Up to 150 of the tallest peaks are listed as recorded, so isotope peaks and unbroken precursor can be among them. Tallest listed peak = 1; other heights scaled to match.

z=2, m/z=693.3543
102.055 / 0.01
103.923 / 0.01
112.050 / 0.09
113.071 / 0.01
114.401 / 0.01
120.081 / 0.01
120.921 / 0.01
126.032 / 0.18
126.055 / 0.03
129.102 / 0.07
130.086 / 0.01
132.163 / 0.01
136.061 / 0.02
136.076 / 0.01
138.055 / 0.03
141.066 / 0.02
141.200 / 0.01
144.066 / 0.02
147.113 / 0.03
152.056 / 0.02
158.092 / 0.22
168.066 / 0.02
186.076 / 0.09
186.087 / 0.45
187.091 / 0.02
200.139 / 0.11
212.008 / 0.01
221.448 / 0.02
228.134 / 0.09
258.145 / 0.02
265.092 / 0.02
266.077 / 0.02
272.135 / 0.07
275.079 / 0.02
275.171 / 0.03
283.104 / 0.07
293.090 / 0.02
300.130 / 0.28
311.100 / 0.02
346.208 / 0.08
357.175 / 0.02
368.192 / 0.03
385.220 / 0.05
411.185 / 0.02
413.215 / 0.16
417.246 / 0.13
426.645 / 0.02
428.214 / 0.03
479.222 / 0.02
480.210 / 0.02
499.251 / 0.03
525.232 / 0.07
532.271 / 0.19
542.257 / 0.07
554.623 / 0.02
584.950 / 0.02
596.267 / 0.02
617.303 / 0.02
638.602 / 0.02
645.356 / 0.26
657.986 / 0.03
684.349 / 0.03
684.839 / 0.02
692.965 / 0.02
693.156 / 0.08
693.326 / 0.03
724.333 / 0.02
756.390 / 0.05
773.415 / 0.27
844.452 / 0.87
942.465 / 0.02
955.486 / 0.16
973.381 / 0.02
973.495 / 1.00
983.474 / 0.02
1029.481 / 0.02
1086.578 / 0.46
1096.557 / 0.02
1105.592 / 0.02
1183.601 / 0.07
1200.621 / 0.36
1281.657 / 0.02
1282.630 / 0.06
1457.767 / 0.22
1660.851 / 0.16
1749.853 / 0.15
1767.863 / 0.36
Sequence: NANLEAQLDAAQK (confident)
Chemical formula: C57H96N18O22 | Mass error: -0.4 ppm | Intensity explained: 72% | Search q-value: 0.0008 | Source protein: Uncharacterized protein (A0A913WWE5) | Protein positions: 513-525 | Organism: Exaiptasia diaphana | Precursor neutral mass: 1384.694 Da | Residues whose order the peaks leave open: N1-A2
Explained peaks: imm E (102.055), y1-H2O (129.102), y1-NH3 (130.086), y1 (147.113), a2 (158.092), b2 (186.087), b2 M+1 (187.091), int NL-CO (200.139), int NL (228.134), y2-NH3 (258.145), a3 (272.135), y2 (275.171), b3-NH3 (283.104), b3 (300.130), y3 (346.208), int NLE (357.175), a4 (385.220), b4 (413.215), y4 (417.246), int ANLE (428.214), b5-NH3 (525.232), y5 (532.271), b5 (542.257), b6-NH3 (596.267), y6 (645.356), prec-H2O++ (684.349), prec-NH3++ (684.839), y7-NH3 (756.390), y7 (773.415), y8 (844.452), y9-H2O (955.486), y9 (973.495), y10 (1086.578), y11-NH3 (1183.601), y11 (1200.621)

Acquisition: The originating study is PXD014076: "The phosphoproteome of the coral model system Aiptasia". Sample species: Exaiptasia diaphana. Experimental condition: material: whole anemones; extract: TiO2 phosphopeptide enrichment after high pH fractionation. The peptides come from proteins digested with trypsin. Multiply charged fragments may be listed at their singly charged m/z, since the data were charge-deconvoluted.